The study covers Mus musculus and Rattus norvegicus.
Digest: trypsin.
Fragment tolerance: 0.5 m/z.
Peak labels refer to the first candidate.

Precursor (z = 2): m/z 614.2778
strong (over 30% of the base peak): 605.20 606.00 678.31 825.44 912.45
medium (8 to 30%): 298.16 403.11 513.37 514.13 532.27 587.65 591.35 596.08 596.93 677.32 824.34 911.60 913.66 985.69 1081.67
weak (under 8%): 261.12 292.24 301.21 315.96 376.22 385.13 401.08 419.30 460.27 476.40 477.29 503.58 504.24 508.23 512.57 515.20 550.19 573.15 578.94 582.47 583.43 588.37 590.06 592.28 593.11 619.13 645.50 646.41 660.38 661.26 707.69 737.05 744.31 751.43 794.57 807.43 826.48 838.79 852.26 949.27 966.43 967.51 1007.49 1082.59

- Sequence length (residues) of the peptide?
  9 residues long.

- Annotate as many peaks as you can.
  403.11: y3-H2O
605.20: p-H2O++
678.31: y5
807.43: b6

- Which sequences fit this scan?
  LFEC(cam)KEC(cam)NK
Assignment confidence: 99%
Not ruled out: nothing close